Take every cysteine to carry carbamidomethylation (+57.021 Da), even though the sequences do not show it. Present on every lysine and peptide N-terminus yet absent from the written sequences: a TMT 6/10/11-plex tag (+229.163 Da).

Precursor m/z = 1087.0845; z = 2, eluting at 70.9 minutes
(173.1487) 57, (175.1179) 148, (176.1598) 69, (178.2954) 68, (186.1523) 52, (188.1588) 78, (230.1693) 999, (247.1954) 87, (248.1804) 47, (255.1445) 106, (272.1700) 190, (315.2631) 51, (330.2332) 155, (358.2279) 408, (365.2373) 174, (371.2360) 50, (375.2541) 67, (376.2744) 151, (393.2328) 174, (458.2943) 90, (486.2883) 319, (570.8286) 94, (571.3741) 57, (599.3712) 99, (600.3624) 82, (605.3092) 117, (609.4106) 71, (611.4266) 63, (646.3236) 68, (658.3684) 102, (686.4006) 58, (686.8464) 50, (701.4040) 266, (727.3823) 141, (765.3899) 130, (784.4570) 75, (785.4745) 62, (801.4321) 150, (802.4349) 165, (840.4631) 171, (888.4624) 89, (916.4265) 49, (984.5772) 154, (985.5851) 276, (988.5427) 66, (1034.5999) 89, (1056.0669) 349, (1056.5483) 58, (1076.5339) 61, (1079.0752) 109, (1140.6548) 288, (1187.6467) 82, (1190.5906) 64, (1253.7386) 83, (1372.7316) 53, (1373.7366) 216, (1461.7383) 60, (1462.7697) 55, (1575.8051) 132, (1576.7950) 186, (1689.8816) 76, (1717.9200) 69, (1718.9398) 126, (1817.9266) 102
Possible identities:
1. QQLSDSVSDTVALSAAVPR: 99%
Molecular formula: C89[13C]4H158N25[15N]O33; Calculated monoisotopic mass: 2172.1589 Da; Precursor mass error: -2.1 ppm; Explained intensity: 39%; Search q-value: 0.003; Source protein: Phosphofurin acidic cluster sorting protein 2 (Pacs2, Q3V3Q7); Protein positions: 334-352; Precursor neutral mass: 2172.154 Da; Stretches of unproven order: V7-D9, T10-V11, A12-A16
Annotation: intact tag 230.1693, b1 358.2279, b2 486.2883, y2 272.1700, a1 330.2332, y10 984.5772, b5 801.4321, y1 175.1179, y2-NH3 255.1445, b3 599.3712, a2 458.2943, b6 888.4624, y8 784.4570, b8-H2O 1056.5483, b4 686.4006, a3 571.3741, y14 1372.7316, y3 371.2360

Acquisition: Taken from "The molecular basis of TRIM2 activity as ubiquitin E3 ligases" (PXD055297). The study covers Homo sapiens and Mus musculus. Recorded for this sample: method: TMT isobaric labelling, high pH reversed-phase fractionation, nanoLC-MS/MS DDA; fraction: fraction 11. Digest: trypsin. These are HCD spectra.